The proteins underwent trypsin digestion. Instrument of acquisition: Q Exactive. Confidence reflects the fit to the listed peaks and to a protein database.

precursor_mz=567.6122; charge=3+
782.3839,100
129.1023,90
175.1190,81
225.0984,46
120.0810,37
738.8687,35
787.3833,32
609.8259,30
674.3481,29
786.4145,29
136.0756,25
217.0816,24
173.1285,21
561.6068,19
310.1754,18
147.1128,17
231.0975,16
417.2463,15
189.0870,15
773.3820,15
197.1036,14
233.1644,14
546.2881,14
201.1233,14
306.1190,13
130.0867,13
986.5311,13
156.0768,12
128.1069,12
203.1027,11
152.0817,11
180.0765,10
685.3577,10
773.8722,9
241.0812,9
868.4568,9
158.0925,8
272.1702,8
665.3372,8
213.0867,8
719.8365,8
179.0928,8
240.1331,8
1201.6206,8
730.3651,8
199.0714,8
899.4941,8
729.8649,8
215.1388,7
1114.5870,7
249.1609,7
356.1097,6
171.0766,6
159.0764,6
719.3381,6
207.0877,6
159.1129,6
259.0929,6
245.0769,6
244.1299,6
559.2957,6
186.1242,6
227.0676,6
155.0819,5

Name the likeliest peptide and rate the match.
HSEESGASITRELER
Estimated confidence: 99%

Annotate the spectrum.
782.3839 (y14++) | 175.1190 (y1) | 225.0984 (b2) | 738.8687 (y13++) | 609.8259 (y11++) | 674.3481 (y12++) | 786.4145 (y6-NH3) | 217.0816 (int(SE)) | 173.1285 (int(SI-CO)) | 561.6068 (p-H2O+++) | 231.0975 (int(EE-CO)) | 417.2463 (y3) | 189.0870 (int(SE-CO)) | 773.3820 (y14-H2O++) | 197.1036 (a2) | 546.2881 (y4) | 201.1233 (int(SI)) | 986.5311 (y8-NH3) | 685.3577 (y5-NH3) | 773.8722 (y14-NH3++) | 241.0812 (int(EE-H2O)) | 158.0925 (y1-NH3) | 665.3372 (y12-H2O++) | 1201.6206 (y11-NH3) | 730.3651 (y13-H2O++ iso1) | 199.0714 (int(SE-H2O)) | 899.4941 (y7-NH3) | 729.8649 (y13-H2O++) | 215.1388 (int(IT)) | 1114.5870 (y10-NH3) | 159.0764 (int(AS)) | 207.0877 (b2-H2O) | 259.0929 (int(EE))

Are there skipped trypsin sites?
Missed sites: 1, after R11.

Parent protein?
Large ribosomal subunit protein uL3 (AA0117_g3073, A0A177D6A5, Alternaria alternata), residues 137 to 151.